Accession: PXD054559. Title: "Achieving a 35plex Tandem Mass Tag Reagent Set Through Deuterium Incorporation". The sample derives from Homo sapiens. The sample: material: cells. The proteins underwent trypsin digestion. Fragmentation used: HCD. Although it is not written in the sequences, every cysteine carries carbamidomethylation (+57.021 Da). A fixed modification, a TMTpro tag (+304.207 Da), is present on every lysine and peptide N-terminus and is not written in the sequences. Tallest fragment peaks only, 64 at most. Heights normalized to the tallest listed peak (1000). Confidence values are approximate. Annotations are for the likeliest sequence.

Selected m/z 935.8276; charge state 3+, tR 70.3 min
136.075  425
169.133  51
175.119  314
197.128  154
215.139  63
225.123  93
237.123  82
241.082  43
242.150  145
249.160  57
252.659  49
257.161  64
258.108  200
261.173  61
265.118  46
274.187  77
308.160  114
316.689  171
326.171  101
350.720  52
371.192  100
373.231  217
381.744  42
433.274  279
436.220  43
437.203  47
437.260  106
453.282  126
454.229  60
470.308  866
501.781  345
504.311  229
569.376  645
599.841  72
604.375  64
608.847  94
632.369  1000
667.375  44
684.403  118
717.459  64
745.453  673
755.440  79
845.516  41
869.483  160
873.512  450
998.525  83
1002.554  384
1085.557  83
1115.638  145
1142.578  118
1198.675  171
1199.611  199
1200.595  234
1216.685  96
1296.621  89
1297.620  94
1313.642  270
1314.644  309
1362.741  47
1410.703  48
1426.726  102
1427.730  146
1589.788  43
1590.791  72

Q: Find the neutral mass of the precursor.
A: 2804.461 Da, obtained as 3 × (m/z − 1.00728).

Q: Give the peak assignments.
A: y1 +R (175.119) | y2 +V (274.187) | y4 +PV (470.308) | y5 +V (569.376) | y6 +D (684.403) | y7 +A (755.440) | y8 +N (869.483) | y9 +E (998.525) | y10 +S (1085.557) | y11 +G (1142.578) | y12 +G (1199.611) | y13 +N (1313.642) | y14 +L (1426.726) | y15 +Y (1589.788) | b1 +Q (433.274) | b2 +A (504.311) | b3 +Q (632.369) | b4 +L (745.453) | b5 +Q (873.512) | b6 +E (1002.554) | b7 +L (1115.638) | b8 +T (1216.685) | y2-NH3 (257.161) | y4-NH3 (453.282) | y6-NH3 (667.375) | y13-NH3 (1296.621) | b8-H2O (1198.675) | a3 (604.375) | a4 (717.459) | a5 (845.516) | VP-CO internal (169.133) | VP internal (197.128) | LT internal (215.139) | TY-CO internal (237.123) | QL internal (242.150) | QE internal (258.108) | TY internal (265.118) | LQE internal (371.192) | imm. Y (136.075) | y13-NH3 isotope (1297.620) | y13 isotope (1314.644) | y14 isotope (1427.730) | y15 isotope (1590.791)

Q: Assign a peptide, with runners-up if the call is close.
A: QAQLQELTYLNGGSENADVPVVR, probability 0.99

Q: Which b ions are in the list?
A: b1, b2, b3, b4, b5, b6, b7 and b8.

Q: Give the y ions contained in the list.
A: y1, y2, y4, y5, y6, y7, y8, y9, y10, y11, y12, y13, y14 and y15.

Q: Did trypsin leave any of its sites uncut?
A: Missed cleavages: none.

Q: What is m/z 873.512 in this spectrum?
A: What appears at m/z 873.512 is b5, namely the first 5 residues (QAQLQ), charge 1+.